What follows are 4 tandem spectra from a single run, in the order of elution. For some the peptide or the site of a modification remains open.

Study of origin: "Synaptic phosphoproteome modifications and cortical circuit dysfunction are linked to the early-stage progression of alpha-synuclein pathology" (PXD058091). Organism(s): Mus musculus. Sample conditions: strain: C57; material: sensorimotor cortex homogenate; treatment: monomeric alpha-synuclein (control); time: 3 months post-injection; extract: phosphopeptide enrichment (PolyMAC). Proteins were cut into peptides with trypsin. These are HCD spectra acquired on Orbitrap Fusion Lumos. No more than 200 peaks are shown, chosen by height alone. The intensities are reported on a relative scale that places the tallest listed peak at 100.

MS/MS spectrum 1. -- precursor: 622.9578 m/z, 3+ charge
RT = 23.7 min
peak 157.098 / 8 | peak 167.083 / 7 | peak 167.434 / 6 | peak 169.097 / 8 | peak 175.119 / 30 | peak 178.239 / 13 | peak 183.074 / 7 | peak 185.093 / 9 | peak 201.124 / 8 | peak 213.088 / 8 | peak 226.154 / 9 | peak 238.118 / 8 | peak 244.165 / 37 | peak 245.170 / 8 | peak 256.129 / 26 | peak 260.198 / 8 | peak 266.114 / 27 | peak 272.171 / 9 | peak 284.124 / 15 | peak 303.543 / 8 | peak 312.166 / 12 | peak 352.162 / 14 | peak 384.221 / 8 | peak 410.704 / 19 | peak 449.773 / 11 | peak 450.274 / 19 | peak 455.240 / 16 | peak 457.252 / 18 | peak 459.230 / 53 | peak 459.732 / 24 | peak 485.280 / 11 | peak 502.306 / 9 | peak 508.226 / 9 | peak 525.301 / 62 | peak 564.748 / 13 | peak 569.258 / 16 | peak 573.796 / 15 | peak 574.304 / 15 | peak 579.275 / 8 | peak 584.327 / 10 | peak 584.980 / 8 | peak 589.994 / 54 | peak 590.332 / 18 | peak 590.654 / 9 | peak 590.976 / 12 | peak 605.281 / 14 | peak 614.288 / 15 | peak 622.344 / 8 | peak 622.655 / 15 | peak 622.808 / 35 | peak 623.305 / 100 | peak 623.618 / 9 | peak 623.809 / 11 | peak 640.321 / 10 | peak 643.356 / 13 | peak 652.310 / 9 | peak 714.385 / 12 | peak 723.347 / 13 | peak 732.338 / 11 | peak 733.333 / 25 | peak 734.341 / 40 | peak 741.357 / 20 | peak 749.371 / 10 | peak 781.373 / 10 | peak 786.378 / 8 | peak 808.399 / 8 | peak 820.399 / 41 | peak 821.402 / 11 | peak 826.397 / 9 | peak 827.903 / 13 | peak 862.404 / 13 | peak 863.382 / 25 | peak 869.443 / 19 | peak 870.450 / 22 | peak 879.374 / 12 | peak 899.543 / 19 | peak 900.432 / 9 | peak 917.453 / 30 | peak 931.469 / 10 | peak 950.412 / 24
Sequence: RNTT(+79.97)PTGAAPPAGMTSTR (prob. 60%); else RNT(+79.97)TPTGAAPPAGMTSTR (prob. 20%); else RNTTPT(+79.97)GAAPPAGMTSTR (prob. 10%)
The site of the modification is ambiguous.
What each peak is, taking the likeliest candidate:
- 175.119: y1
- 238.118: internal PTG-H2O
- 256.129: internal PTG
- 410.704: y8^2+
- 455.240: b4-H3PO4
- 459.230: y9^2+
- 459.732: y9^2+ isotope
- 652.310: y6
- 723.347: y7
- 820.399: y8
- 821.402: y8 isotope
- 879.374: b8
- 900.432: y9-NH3
- 917.453: y9
- 950.412: b9

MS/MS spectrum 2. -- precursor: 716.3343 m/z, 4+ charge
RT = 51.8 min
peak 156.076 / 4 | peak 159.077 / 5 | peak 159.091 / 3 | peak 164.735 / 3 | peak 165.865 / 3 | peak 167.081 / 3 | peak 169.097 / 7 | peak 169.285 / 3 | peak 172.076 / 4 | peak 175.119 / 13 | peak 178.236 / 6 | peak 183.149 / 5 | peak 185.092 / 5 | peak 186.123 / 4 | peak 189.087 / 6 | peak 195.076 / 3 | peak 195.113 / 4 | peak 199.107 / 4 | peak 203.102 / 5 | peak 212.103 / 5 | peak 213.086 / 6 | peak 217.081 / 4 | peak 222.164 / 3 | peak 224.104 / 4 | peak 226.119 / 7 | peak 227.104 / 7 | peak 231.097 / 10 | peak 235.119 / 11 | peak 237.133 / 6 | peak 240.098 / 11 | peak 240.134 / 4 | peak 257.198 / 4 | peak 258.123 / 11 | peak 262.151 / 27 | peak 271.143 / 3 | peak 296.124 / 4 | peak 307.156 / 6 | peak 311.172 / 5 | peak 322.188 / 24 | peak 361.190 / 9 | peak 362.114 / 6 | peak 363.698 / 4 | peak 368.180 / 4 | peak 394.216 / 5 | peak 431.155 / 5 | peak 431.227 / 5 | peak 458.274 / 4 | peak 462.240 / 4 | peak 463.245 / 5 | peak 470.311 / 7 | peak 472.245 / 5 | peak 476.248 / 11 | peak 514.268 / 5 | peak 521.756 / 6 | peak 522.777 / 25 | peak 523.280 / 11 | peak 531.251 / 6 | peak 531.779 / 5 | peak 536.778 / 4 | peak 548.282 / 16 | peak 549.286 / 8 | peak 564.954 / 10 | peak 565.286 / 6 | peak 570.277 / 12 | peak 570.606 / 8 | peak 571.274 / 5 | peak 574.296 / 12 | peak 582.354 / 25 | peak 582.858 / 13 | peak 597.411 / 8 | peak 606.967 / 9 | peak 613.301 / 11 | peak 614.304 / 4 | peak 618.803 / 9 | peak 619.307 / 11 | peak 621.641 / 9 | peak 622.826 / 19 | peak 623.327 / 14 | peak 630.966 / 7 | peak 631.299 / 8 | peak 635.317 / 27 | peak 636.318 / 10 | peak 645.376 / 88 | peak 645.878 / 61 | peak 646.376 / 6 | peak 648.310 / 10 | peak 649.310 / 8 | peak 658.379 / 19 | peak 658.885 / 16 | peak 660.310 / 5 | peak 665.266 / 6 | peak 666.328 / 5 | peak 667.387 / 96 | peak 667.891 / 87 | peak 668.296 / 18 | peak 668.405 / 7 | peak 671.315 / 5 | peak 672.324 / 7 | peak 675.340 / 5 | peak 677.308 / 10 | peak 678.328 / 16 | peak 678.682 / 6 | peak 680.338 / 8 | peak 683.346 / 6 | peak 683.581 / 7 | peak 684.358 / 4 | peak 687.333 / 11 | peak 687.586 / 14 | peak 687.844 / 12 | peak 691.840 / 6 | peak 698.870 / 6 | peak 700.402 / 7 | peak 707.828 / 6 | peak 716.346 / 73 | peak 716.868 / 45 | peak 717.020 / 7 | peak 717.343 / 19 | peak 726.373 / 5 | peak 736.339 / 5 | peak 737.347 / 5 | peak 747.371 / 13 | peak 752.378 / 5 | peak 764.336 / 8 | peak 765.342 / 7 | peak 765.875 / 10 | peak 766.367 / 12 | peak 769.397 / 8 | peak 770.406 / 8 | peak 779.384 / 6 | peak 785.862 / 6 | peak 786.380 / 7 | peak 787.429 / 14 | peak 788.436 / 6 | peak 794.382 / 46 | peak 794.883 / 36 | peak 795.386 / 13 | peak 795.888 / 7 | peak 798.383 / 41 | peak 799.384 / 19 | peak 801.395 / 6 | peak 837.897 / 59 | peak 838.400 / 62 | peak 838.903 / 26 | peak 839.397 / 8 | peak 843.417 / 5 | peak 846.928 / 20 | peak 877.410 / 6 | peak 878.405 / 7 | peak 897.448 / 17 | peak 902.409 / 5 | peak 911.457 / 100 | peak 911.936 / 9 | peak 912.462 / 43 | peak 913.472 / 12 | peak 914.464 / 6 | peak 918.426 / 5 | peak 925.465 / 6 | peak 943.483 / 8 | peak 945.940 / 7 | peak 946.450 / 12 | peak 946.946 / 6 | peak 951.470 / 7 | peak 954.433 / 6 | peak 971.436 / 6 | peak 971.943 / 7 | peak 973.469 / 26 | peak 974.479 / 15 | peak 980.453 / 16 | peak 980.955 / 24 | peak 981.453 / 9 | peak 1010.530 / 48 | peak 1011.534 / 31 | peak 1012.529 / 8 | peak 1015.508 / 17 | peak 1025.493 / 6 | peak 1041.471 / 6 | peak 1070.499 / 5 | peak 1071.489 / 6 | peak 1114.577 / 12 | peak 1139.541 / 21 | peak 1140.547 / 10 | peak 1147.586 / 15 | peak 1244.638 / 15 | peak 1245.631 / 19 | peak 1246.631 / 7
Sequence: KKNVTESS(+79.97)SFSGGDNPHVLYSPEFR (prob. 50%); else KKNVTESSS(+79.97)FSGGDNPHVLYSPEFR (prob. 40%); else KKNVTES(+79.97)SSFSGGDNPHVLYSPEFR (prob. 5%)
The site of the modification is ambiguous.
What each peak is, taking the likeliest candidate:
- 175.119: y1
- 186.123: b3^2+
- 226.119: y3^2+
- 257.198: b2
- 322.188: y2
- 394.216: b7^2+
- 470.311: b4
- 472.245: b9-H3PO4^2+
- 531.251: y4-NH3
- 548.282: y4
- 549.286: y4 isotope
- 574.296: y9^2+
- 622.826: y10^2+
- 623.327: y10^2+ isotope
- 635.317: y5
- 636.318: y5 isotope
- 691.840: precursor-H3PO4^4+
- 700.402: b6
- 765.875: y13^2+
- 770.406: b7-NH3
- 785.862: y14-NH3^2+
- 787.429: b7
- 788.436: b7 isotope
- 794.382: y14^2+
- 794.883: y14^2+ isotope
- 795.386: y14^2+ 2nd isotope
- 795.888: y14^2+ 3rd isotope
- 798.383: y6
- 799.384: y6 isotope
- 837.897: y15^2+
- 838.400: y15^2+ isotope
- 838.903: y15^2+ 2nd isotope
- 839.397: y15^2+ 3rd isotope
- 911.457: y7
- 912.462: y7 isotope
- 913.472: y7 2nd isotope
- 943.483: b9-H3PO4
- 945.940: y17-H2O^2+
- 946.450: y17-NH3^2+
- 946.946: y17-NH3^2+ isotope
- 954.433: b8
- 1010.530: y8
- 1011.534: y8 isotope
- 1012.529: y8 2nd isotope
- 1041.471: b9
- 1147.586: y9
- 1244.638: y10
- 1245.631: y10 isotope
- 1246.631: y10 2nd isotope

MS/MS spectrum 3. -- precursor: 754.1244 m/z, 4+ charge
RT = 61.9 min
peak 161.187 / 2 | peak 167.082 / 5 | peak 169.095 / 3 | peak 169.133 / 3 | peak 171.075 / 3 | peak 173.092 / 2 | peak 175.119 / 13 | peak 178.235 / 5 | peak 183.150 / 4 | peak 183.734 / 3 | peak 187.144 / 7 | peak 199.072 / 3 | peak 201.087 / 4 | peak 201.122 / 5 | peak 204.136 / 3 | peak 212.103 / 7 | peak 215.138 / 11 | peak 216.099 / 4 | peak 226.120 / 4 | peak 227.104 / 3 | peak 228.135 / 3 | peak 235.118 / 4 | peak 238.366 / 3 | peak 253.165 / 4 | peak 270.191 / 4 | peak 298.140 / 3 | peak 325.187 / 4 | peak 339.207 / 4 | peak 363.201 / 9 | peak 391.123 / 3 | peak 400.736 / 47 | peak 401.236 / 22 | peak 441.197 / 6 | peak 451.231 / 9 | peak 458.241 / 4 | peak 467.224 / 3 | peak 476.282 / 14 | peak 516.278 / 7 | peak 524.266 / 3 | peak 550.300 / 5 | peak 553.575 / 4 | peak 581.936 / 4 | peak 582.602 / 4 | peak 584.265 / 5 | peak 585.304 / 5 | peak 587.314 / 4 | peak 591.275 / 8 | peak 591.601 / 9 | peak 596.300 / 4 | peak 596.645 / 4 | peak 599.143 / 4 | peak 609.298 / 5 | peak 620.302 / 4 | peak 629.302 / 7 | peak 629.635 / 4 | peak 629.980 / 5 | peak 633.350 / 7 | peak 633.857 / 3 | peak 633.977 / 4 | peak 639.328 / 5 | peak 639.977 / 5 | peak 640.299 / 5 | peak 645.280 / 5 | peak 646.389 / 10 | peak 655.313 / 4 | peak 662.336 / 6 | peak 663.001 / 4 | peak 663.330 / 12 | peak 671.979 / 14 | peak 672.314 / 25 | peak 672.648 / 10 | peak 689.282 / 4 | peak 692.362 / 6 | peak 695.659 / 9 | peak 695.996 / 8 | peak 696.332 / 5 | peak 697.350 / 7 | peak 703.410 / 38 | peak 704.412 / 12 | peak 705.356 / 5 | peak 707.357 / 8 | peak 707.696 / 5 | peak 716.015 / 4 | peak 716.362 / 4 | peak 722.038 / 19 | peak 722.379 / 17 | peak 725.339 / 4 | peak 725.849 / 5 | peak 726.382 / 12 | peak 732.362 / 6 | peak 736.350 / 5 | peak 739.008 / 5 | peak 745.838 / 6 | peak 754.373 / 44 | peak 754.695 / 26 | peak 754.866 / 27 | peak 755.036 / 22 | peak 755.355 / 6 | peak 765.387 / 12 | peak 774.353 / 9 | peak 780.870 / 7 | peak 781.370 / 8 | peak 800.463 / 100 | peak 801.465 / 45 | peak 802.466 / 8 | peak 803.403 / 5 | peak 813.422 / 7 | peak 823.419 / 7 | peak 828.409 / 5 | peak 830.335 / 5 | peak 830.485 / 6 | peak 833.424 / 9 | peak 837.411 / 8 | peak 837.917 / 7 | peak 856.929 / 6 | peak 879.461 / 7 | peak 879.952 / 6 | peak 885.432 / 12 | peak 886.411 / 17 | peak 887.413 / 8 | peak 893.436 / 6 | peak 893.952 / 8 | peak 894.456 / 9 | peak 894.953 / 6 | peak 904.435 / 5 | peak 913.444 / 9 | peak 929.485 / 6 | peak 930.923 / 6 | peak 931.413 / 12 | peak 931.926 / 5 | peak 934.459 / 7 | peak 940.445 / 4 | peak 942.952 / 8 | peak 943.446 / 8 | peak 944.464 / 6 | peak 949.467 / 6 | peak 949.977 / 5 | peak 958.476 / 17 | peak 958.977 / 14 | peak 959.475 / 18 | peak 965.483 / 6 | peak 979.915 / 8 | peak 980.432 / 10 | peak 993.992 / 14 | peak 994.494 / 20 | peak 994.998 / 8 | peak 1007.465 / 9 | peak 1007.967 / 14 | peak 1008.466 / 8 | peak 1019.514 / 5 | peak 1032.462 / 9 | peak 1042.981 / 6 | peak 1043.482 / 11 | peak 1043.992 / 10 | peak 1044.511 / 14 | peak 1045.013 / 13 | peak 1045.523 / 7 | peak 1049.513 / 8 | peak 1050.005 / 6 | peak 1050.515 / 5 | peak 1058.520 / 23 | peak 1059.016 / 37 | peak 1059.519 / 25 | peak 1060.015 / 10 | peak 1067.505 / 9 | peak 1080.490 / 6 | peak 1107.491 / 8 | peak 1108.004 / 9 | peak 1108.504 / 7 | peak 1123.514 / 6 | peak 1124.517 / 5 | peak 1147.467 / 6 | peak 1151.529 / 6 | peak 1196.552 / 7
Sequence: ATERPMAQHSS(+79.97)RPELLEAEPGGLLTSR (prob. 45%); else ATERPMAQHS(+79.97)SRPELLEAEPGGLLTSR (prob. 45%)
The site of the modification is ambiguous.
What each peak is, taking the likeliest candidate:
- 173.092: b2
- 175.119: y1
- 187.144: internal LT-CO
- 201.087: internal EA
- 212.103: internal PGG
- 215.138: internal LT
- 227.104: internal PE
- 228.135: internal GGL
- 298.140: internal AEP
- 325.187: internal PGGL
- 363.201: y3
- 400.736: y8^2+
- 401.236: y8^2+ isotope
- 458.241: b4
- 476.282: y4
- 553.575: b14^3+
- 591.275: b15^3+
- 646.389: y6
- 671.979: b17^3+
- 672.314: b17^3+ isotope
- 672.648: b17^3+ 2nd isotope
- 695.659: b18^3+
- 695.996: b18^3+ isotope
- 696.332: b18^3+ 2nd isotope
- 703.410: y7
- 704.412: y7 isotope
- 716.362: b13-H3PO4^2+
- 780.870: b14-H3PO4^2+
- 781.370: b14-H3PO4^2+ isotope
- 800.463: y8
- 801.465: y8 isotope
- 802.466: y8 2nd isotope
- 837.411: b15-H3PO4^2+
- 837.917: b15-H3PO4^2+ isotope
- 885.432: b8
- 886.411: b15^2+
- 893.952: b16-H3PO4^2+
- 894.456: b16-H3PO4^2+ isotope
- 894.953: b16-H3PO4^2+ 2nd isotope
- 942.952: b16^2+
- 943.446: b16^2+ isotope
- 944.464: y17-NH3^2+
- 958.476: b17-H3PO4^2+
- 958.977: b17-H3PO4^2+ isotope
- 959.475: b17-H3PO4^2+ 2nd isotope
- 993.992: b18-H3PO4^2+
- 994.494: b18-H3PO4^2+ isotope
- 994.998: b18-H3PO4^2+ 2nd isotope
- 1007.465: b17^2+
- 1007.967: b17^2+ isotope
- 1008.466: b17^2+ 2nd isotope
- 1042.981: b18^2+
- 1043.482: b18^2+ isotope
- 1043.992: b18^2+ 2nd isotope
- 1058.520: b19-H3PO4^2+
- 1059.016: b19-H3PO4^2+ isotope
- 1059.519: b19-H3PO4^2+ 2nd isotope
- 1060.015: b19-H3PO4^2+ 3rd isotope
- 1107.491: b19^2+

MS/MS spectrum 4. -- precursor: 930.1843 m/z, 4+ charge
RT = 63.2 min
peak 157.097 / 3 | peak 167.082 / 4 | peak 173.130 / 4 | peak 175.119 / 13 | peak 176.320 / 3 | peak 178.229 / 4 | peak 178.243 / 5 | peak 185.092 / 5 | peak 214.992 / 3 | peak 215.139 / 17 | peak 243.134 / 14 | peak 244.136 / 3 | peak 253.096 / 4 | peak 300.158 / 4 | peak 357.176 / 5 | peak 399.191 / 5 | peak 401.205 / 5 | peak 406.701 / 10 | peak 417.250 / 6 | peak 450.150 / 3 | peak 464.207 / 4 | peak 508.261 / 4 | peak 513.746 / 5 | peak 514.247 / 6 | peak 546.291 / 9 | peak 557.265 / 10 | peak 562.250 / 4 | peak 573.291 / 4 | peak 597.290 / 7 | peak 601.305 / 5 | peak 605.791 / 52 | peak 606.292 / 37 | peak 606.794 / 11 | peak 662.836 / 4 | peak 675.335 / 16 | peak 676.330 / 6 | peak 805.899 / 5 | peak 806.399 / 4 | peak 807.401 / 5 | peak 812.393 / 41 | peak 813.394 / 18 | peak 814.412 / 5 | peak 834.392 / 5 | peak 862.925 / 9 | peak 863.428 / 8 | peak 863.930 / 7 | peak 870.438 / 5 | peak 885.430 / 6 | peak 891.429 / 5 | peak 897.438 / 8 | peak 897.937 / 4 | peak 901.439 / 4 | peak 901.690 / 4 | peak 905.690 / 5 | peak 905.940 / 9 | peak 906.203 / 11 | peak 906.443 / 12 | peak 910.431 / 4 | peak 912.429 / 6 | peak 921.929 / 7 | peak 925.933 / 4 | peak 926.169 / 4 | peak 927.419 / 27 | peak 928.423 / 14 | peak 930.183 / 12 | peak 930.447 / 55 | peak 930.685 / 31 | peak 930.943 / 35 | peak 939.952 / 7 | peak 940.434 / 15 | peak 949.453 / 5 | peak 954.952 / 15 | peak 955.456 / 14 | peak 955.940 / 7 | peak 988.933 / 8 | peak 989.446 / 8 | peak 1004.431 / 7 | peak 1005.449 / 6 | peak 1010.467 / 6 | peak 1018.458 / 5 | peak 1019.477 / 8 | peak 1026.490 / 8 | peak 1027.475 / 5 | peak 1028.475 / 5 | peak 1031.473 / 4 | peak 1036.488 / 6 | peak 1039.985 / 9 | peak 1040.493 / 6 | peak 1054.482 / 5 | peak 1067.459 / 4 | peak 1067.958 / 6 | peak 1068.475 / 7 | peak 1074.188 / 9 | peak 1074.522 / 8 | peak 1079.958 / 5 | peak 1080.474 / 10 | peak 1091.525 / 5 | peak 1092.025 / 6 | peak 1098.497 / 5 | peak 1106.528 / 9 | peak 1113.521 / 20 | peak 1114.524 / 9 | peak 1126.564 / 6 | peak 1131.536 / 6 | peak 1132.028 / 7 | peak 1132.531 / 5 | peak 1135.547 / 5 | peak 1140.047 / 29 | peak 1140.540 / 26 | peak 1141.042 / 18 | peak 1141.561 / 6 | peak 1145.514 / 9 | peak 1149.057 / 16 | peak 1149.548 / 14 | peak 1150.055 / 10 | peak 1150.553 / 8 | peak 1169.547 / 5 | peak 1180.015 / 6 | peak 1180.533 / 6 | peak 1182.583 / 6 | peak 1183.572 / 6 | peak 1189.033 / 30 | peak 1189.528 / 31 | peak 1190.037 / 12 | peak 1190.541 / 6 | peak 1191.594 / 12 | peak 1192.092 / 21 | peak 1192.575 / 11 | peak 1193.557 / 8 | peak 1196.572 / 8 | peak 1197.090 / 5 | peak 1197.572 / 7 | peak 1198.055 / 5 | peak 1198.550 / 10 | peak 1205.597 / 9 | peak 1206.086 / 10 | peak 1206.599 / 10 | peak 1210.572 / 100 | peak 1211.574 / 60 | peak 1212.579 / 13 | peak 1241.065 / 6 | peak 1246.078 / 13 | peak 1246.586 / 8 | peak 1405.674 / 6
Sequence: LEGTPAC(+57.02)RPSEAALRDS(+79.97)DTSISIPSVDHEELER (prob. 70%); else LEGTPAC(+57.02)RPSEAALRDSDTS(+79.97)ISIPSVDHEELER (prob. 10%); else LEGTPAC(+57.02)RPS(+79.97)EAALRDSDTSISIPSVDHEELER (prob. 5%); else LEGTPAC(+57.02)RPSEAALRDSDT(+79.97)SISIPSVDHEELER (prob. 5%)
The site of the modification is ambiguous.
What each peak is, taking the likeliest candidate:
- 157.097: internal PS-CO
- 167.082: internal PS-H2O
- 175.119: y1
- 185.092: internal PS
- 215.139: a2
- 243.134: b2
- 244.136: b2 isotope
- 253.096: internal DH
- 300.158: b3
- 399.191: internal PSVD
- 401.205: b4
- 406.701: y6^2+
- 417.250: y3
- 513.746: y8^2+
- 514.247: y8^2+ isotope
- 546.291: y4
- 557.265: y9^2+
- 605.791: y10^2+
- 606.292: y10^2+ isotope
- 606.794: y10^2+ 2nd isotope
- 675.335: y5
- 805.899: y14^2+
- 806.399: y14^2+ isotope
- 812.393: y6
- 813.394: y6 isotope
- 862.925: b16^2+
- 863.428: b16^2+ isotope
- 863.930: b16^2+ 2nd isotope
- 885.430: b8
- 897.438: b17-H3PO4^2+
- 897.937: b17-H3PO4^2+ isotope
- 905.690: precursor-H3PO4^4+
- 905.940: precursor-H3PO4^4+ isotope
- 925.933: precursor-NH3^4+
- 927.419: y7
- 928.423: y7 isotope
- 930.183: precursor^4+
- 954.952: b18-H3PO4^2+
- 955.456: b18-H3PO4^2+ isotope
- 988.933: y17-NH3^2+
- 1026.490: y8
- 1113.521: y9
- 1114.524: y9 isotope
- 1145.514: b21-H2O^2+
- 1149.057: b22-H3PO4^2+
- 1180.533: b11-H2O
- 1189.033: b22-H2O^2+
- 1189.528: b22-H2O^2+ isotope
- 1190.037: b22-H2O^2+ 2nd isotope
- 1190.541: b22-H2O^2+ 3rd isotope
- 1192.575: y10-H2O
- 1193.557: y10-NH3
- 1198.550: b11
- 1205.597: b23-H3PO4^2+
- 1210.572: y10
- 1211.574: y10 isotope
- 1212.579: y10 2nd isotope
- 1246.078: b23-NH3^2+
- 1246.586: b23-NH3^2+ isotope